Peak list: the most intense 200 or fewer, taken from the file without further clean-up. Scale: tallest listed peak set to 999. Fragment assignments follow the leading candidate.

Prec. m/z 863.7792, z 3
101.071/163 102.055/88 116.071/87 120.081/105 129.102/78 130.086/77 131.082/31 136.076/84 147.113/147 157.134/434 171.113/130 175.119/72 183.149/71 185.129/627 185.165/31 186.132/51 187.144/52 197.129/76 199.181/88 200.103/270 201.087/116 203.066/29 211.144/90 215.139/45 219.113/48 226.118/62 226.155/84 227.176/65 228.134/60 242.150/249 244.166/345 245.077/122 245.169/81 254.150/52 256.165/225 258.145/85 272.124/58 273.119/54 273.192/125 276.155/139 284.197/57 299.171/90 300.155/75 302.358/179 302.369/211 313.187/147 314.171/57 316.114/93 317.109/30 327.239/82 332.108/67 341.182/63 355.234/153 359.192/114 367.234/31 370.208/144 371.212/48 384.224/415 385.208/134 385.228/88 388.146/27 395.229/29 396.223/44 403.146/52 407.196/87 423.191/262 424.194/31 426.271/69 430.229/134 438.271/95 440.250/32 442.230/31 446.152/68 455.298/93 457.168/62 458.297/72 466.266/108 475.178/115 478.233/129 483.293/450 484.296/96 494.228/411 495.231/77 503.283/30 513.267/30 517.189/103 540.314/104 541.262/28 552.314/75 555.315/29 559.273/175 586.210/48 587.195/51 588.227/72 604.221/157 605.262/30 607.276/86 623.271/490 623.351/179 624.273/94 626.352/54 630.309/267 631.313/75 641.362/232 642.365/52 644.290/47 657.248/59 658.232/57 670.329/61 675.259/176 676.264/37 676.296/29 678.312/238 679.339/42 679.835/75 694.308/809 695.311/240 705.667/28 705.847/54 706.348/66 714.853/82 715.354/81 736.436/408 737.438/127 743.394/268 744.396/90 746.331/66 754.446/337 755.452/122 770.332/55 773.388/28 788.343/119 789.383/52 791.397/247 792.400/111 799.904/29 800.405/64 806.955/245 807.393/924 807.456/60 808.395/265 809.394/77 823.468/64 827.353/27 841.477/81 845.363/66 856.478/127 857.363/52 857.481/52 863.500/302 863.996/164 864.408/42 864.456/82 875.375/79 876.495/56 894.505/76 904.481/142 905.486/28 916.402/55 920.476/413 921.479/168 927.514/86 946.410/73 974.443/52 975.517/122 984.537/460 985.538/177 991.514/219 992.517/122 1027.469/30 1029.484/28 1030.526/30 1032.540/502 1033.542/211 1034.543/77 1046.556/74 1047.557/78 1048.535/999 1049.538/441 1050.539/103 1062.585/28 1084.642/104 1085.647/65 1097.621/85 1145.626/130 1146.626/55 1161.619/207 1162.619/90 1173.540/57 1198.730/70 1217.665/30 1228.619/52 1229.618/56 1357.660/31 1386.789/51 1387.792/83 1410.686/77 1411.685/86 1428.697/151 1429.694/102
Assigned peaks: 101.071 = Q immonium, 102.055 = E immonium, 129.102 = y1-H2O, 130.086 = y1-NH3, 147.113 = y1, 157.134 = a2, 171.113 = internal IG, 185.129 = b2, 186.132 = b2 13C, 187.144 = internal TI-CO, 197.129 = internal TI-H2O, 199.181 = internal II-CO, 200.103 = internal AQ, 201.087 = internal EA, 203.066 = internal SD, 215.139 = internal TI, 227.176 = internal II, 228.134 = internal QV, 242.150 = internal AIG, 245.077 = internal DE, 256.165 = b3, 258.145 = y2-H2O, 272.124 = internal AEA, 273.119 = internal SAN, 276.155 = y2, 299.171 = internal AQV, 313.187 = internal IAQ, 314.171 = internal EAI, 316.114 = internal DEA, 317.109 = internal NSD, 332.108 = internal SDE, 355.234 = internal IGAI, 359.192 = y3-CH4SO, 384.224 = b4, 385.208 = internal IAEA, 385.228 = b4 13C, 388.146 = internal ANSD, 403.146 = internal SDEA, 423.191 = y3, 424.194 = y3 13C, 430.229 = y4-CH4SO, 446.152 = internal NSDE, 455.298 = a5, 466.266 = b5-NH3, 483.293 = b5, 484.296 = b5 13C, 494.228 = y4, 495.231 = y4 13C, 540.314 = b6, 559.273 = y5-CH4SO, 605.262 = y5-H2O, 623.271 = y5, 623.351 = b7-H2O, 624.273 = y5 13C, 630.309 = y6-CH4SO, 631.313 = y6-CH4SO 13C, 641.362 = b7, 642.365 = b7 13C, 676.296 = y6-H2O, 694.308 = y6, 695.311 = y6 13C, 736.436 = b8-H2O, 737.438 = b8-H2O 13C, 743.394 = y7-CH4SO, 744.396 = y7-CH4SO 13C, 754.446 = b8, 755.452 = b8 13C, 789.383 = y7-H2O, 807.393 = y7, 808.395 = y7 13C, 809.394 = y7 13C2, 823.468 = b9-H2O, 841.477 = b9, 856.478 = y8-CH4SO, 857.481 = y8-CH4SO 13C, 894.505 = b10-H2O, 920.476 = y8, 921.479 = y8 13C, 927.514 = y9-CH4SO, 984.537 = y10-CH4SO, 985.538 = y10-CH4SO 13C, 991.514 = y9, 992.517 = y9 13C, 1030.526 = y10-H2O, 1048.535 = y10, 1049.538 = y10 13C, 1050.539 = y10 13C2, 1097.621 = y11-CH4SO, 1161.619 = y11, 1162.619 = y11 13C, 1228.619 = b13, 1229.618 = b13 13C, 1357.660 = b14, 1410.686 = b15-H2O, 1411.685 = b15-H2O 13C, 1428.697 = b15, 1429.694 = b15 13C
First choice: AIAQVGTISANSDEAIGAIIAEAM[+15.9949]EK
Estimated probability: 99%
Modifications: oxidation on M24
Formula: C109H185N29O41S
Calculated mass: 2588.3003 Da
Share of listed intensity explained: 65%
Bonds covered: 21 of 25
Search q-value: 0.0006
Neutral mass: 2588.316 Da

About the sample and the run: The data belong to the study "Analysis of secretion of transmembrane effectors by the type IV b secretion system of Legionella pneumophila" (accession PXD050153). The sample was obtained from Legionella pneumophila. Protein cleavage by trypsin. MS2 spectra: HCD, acquired on Q Exactive.